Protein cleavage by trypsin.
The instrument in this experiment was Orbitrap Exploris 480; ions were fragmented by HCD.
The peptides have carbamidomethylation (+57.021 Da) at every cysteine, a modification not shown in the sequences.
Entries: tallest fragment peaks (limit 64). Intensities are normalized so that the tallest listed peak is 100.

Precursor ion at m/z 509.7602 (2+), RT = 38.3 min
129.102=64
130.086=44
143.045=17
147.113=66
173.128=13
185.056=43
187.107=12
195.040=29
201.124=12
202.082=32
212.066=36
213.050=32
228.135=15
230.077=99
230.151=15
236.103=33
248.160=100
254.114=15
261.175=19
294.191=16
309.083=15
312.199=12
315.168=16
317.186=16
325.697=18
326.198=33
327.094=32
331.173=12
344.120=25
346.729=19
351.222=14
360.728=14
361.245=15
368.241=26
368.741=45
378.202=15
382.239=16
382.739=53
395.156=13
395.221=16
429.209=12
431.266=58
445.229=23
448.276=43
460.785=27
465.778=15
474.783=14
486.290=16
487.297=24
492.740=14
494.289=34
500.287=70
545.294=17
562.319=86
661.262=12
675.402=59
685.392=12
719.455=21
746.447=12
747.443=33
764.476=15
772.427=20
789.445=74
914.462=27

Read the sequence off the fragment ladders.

The precursor, m/z 509.7602 with charge state 2+, has neutral mass 1017.506 Da.

y-ion ladder, read starting at the C-terminus, from H2O plus a proton (19.018):
y1 147.113: +128.095 = K
y2 248.160: +101.047 = T
y3 361.245: +113.085 = L/I
y4 448.276: +87.031 = S
y5 562.319: +114.043 = N
y6 675.402: +113.083 = L/I
y7 789.445: +114.043 = N
Difference between MH+ and the last y ion: 229.07 = a gap that fits D + N (order open)

b series, N-terminal end first, starting from the mass of a proton (1.007):
b2 230.077: +229.070 = a gap that fits D + N (order open)
b3 344.120: +114.043 = N

Combined: <gap 229.070>NLNSLTK. These steps give only the mass of each gap. L is written for L/I.

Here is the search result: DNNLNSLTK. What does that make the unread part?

DN accounts for the 229.070 gap (calc. 229.070).
Total: 1017.509 Da calculated, 1017.506 Da from the precursor.

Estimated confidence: 99%
Labelled peaks:
  129.10 y1-H2O
  130.09 y1-NH3
  147.11 y1
  173.13 internal-SL-CO
  201.12 internal-SL
  202.08 a2
  212.07 b2-H2O
  213.05 b2-NH3
  228.14 internal-NL
  230.08 b2
  230.15 y2-H2O
  248.16 y2
  315.17 internal-LNS
  327.09 b3-NH3
  344.12 b3
  361.25 y3
  429.21 internal-NLNS
  448.28 y4
  545.29 y5-NH3
  562.32 y5
  675.40 y6
  789.45 y7